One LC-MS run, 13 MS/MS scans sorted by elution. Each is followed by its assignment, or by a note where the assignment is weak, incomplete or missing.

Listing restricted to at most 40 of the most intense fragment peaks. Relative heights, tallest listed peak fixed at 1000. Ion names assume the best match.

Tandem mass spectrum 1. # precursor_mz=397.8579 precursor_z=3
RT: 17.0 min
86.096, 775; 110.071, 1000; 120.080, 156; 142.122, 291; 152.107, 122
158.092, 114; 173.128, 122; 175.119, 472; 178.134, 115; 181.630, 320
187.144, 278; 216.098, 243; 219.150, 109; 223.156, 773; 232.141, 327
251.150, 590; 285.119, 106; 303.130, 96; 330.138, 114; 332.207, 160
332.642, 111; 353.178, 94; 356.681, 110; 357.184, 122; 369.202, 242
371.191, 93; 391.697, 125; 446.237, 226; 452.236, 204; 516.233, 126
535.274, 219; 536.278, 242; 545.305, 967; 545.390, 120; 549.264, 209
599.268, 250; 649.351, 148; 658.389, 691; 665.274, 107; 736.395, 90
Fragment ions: nothing assigned
Proposed sequence: no confident match

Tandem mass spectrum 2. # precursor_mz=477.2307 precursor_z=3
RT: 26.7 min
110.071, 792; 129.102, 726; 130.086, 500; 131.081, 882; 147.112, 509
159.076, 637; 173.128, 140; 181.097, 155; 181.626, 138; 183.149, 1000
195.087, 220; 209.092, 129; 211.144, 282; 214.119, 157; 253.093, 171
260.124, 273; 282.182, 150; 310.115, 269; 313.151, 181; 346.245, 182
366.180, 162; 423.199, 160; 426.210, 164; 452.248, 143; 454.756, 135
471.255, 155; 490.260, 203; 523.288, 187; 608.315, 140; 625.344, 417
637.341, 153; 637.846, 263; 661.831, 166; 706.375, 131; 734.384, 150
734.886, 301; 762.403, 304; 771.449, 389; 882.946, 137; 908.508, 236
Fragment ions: nothing assigned
Proposed sequence: no reliable match

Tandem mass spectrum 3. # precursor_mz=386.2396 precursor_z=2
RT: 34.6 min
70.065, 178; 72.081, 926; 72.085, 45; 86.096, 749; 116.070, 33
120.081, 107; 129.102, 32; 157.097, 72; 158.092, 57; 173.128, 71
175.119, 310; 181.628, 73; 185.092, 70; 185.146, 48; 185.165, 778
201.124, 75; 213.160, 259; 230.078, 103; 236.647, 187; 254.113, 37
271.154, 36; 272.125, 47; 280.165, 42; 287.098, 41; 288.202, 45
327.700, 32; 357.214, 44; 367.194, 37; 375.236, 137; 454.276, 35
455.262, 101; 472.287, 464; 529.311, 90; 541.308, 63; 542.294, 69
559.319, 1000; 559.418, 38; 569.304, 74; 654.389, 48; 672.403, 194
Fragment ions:
175.119: y1 +R
288.202: y2 +L
375.236: y3 +S
472.287: y4 +P
236.647: y4^2
559.319: y5 +S
280.165: y5^2
213.160: b2 +LV
158.092: y1-17
454.276: y4-18
455.262: y4-17
541.308: y5-18
542.294: y5-17
271.154: y5-18^2
185.165: a2
157.097: int(SP-28)
173.128: int(SL-28)
185.092: int(SP)
201.124: int(SL)
254.113: int(SPS-18)
272.125: int(SPS)
70.065: immonium P
72.081: immonium V
86.096: immonium L/I
Proposed sequence: LVSPSLR
Confidence: 0.80
Other candidates: VLSPSLR [0.05]
These differ by one swap of neighbours.

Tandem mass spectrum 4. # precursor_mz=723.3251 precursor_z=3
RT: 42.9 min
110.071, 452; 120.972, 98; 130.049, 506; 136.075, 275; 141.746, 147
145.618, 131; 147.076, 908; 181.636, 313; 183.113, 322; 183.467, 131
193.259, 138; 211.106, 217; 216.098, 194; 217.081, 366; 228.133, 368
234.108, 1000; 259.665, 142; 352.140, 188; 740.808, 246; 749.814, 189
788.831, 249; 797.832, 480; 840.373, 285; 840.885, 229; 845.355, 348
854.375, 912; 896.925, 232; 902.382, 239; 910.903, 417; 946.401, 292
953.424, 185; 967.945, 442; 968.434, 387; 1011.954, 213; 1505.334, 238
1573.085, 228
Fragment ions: nothing assigned
Proposed sequence: unidentified

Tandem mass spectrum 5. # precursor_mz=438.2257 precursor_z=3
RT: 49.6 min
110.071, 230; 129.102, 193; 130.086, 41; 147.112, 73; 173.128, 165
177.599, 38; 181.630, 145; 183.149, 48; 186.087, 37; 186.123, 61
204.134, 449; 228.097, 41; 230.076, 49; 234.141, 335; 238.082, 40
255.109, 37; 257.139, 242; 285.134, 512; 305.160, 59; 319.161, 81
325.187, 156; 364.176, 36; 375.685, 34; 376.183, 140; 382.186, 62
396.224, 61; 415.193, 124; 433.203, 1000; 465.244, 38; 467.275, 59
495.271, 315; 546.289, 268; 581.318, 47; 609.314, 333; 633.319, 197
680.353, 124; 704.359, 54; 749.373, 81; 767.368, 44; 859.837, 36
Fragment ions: nothing assigned
Proposed sequence: no reliable match

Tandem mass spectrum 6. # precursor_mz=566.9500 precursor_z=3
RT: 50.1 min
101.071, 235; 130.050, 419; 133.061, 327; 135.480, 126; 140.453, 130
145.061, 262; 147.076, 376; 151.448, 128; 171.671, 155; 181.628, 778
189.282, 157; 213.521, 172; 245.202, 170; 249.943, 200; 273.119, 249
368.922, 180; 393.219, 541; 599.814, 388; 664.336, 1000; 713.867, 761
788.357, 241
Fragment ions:
393.219: y6^2
599.814: y10^2
664.336: y11^2 +E
713.867: y12^2 +V
145.061: b2 +SG
273.119: b3 +Q
101.071: immonium Q
Proposed sequence: SGQVEANLDPDRELR
Confidence: 0.90

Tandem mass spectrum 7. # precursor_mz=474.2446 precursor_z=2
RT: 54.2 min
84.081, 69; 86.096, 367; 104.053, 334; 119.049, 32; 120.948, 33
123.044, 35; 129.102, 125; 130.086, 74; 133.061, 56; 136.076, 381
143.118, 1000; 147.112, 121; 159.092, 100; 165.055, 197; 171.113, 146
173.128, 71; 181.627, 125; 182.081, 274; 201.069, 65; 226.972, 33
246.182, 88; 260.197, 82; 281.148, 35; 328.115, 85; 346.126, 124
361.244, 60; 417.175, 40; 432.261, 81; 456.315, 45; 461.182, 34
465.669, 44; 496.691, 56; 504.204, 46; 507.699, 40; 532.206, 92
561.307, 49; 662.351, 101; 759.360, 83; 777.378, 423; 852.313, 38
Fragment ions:
147.112: y1 +K
246.182: y2 +V
432.261: y3 +W
561.307: y4 +E
662.351: y5 +T
777.378: y6 +D
171.113: b2 +GI
129.102: y1-18
130.086: y1-17
143.118: a2
328.115: int(DTE-18)
346.126: int(DTE)
417.175: int(TEW)
532.206: int(DTEW)
84.081: immonium K-17
86.096: immonium L/I
159.092: immonium W
Proposed sequence: GIDTEWVK
Confidence: 0.95

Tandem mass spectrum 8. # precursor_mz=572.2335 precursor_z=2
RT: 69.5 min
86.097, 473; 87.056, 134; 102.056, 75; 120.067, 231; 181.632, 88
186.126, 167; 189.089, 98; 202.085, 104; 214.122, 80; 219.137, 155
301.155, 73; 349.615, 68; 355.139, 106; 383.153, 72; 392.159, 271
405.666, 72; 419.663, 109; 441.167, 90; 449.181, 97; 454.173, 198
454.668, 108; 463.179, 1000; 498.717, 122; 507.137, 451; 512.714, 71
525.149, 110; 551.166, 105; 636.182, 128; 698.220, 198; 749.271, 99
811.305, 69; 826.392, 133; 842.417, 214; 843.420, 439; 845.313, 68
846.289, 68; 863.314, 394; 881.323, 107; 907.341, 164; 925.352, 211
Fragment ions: nothing assigned
Proposed sequence: none found

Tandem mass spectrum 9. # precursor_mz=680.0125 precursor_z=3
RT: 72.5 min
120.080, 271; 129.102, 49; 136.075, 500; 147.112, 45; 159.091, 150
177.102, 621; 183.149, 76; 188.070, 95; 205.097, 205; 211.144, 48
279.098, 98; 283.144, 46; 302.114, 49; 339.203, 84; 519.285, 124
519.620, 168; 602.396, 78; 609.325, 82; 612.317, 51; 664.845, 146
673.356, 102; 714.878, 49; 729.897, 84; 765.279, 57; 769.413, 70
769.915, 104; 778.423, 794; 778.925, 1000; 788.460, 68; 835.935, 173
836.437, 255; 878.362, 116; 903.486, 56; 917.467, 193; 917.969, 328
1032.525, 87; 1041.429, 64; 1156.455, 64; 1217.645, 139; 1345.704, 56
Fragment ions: nothing assigned
Proposed sequence: no reliable match

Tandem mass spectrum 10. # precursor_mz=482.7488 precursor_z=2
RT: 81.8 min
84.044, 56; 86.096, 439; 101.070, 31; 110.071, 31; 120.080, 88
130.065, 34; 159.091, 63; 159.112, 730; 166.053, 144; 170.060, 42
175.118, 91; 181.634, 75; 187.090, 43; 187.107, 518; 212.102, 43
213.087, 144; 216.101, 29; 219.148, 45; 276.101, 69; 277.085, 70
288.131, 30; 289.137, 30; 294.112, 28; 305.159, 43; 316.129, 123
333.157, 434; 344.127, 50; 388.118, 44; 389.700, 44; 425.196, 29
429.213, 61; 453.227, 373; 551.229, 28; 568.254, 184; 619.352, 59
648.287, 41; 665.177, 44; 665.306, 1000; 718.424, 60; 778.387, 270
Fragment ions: nothing assigned
Proposed sequence: no confident match

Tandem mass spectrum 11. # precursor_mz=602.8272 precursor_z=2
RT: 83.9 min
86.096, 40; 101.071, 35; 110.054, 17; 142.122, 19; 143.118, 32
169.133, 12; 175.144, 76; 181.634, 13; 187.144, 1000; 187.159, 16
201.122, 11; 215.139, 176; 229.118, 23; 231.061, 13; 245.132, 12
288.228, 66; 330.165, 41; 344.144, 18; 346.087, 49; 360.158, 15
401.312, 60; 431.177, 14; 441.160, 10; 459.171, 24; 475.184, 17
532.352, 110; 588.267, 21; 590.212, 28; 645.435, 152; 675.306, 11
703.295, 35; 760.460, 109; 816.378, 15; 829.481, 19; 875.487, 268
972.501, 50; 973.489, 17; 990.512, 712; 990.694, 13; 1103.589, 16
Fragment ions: nothing assigned
Proposed sequence: unknown

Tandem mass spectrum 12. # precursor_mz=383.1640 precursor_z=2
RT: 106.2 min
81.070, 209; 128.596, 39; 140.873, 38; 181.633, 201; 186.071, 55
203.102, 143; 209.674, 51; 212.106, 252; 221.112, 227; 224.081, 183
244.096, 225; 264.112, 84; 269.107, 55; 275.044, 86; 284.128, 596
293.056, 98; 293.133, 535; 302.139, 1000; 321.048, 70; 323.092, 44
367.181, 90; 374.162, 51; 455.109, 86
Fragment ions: nothing assigned
Proposed sequence: no peptide assigned

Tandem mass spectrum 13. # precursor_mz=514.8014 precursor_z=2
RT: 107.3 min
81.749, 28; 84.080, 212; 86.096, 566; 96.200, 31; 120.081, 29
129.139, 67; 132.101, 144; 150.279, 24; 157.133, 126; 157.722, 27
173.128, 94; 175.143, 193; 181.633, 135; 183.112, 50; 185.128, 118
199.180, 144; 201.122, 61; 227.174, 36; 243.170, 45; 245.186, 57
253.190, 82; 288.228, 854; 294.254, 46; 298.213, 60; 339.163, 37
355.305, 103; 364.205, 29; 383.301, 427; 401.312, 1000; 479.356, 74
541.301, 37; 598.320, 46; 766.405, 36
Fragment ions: nothing assigned
Proposed sequence: not identified

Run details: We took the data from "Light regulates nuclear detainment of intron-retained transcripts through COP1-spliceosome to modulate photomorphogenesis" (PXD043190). Organism: Arabidopsis thaliana. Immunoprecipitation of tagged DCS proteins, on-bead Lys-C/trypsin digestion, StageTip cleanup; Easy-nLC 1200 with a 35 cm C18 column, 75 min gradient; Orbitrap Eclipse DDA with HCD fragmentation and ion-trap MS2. Recorded for this sample: genotype: DCS1 overexpression (YFP tag); treatment: immunoprecipitation bait DCS1 (YFP tag). Digestion enzyme: trypsin. Frag. method: HCD.